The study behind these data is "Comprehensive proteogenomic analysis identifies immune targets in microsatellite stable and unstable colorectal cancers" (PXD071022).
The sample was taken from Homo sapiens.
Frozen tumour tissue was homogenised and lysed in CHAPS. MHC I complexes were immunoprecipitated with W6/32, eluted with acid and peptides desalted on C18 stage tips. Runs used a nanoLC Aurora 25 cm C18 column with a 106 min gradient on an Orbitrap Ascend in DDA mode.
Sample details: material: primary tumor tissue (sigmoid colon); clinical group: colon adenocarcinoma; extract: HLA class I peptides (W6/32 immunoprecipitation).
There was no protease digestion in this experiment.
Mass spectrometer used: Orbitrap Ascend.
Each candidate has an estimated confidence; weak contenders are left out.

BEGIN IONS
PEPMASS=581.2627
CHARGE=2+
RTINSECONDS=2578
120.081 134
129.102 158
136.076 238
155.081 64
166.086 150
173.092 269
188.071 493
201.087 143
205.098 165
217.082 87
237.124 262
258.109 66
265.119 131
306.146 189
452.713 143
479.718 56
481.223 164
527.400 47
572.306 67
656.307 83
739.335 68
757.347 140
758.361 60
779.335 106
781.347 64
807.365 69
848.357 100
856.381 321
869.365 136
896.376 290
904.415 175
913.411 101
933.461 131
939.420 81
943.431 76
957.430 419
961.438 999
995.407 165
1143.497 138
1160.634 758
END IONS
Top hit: AEGPSREETW
Posterior probability: 0.99
Modified residues: none
Molecular formula: C49H72N14O19
Precursor error: +0.9 ppm
Explained intensity: 45%
Bond coverage: 5 of 9
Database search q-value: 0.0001
From protein: Annexin A9 (ANXA9, O76027)
Location: 209-218
Precursor neutral mass: 1160.511 Da
Residues whose order the peaks leave open: A1-E2, S5-E8
Marked peaks: 961.438: y8, 957.430: b9, 856.381: b8, 173.092: a2, 306.146: y2, 904.415: y7, 205.098: y1, 481.223: y8++, 201.087: b2, 452.713: y7++, 939.420: b9-H2O, 943.431: y8-H2O, 807.365: y6, 258.109: b3, 155.081: int. GP